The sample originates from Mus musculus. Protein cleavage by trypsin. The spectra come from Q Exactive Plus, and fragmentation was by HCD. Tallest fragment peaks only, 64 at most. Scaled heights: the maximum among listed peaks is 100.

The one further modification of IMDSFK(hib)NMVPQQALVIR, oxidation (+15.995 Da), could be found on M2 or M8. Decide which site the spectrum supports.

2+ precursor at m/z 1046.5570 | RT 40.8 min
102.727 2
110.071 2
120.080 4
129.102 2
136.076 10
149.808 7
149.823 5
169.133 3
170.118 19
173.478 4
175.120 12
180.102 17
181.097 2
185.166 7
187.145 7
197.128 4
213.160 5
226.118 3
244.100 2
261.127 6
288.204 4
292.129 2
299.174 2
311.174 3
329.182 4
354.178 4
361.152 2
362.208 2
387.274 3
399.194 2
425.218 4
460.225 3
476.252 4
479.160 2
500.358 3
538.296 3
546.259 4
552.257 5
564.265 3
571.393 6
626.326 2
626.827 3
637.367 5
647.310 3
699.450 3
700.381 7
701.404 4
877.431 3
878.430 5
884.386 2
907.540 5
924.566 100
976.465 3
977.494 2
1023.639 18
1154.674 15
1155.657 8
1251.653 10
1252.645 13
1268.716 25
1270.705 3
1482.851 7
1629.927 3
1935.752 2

Modification site M2, peptide IM(ox)DSFK(hib)NMVPQQALVIR. Supporting ion data: y10 at 1154.674, y11 at 1268.716 and y12 at 1482.851. Fit: M2, not M8.

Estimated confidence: high
Fragment annotation: 175.120 y1 | 288.204 y2 | 387.274 y3 | 500.358 y4 | 571.393 y5 | 699.450 y6 | 924.566 y8 | 1023.639 y9 | 1154.674 y10 | 1268.716 y11 | 1482.851 y12 | 1629.927 y13 | 261.127 b2 | 907.540 y8-NH3 | 197.128 b2-CH4SO | 546.259 b5-CH4SO | 185.166 internal-LV-CO | 213.160 internal-LV | 226.118 internal-PQ | 329.182 internal-K(hib)N | 354.178 internal-PQQ | 362.208 internal-FK(hib) | 425.218 internal-PQQA | 460.225 internal-K(hib)NM | 476.252 internal-FK(hib)N | 538.296 internal-PQQAL | 564.265 internal-DSFK(hib) | 637.367 internal-PQQALV | 120.080 imm F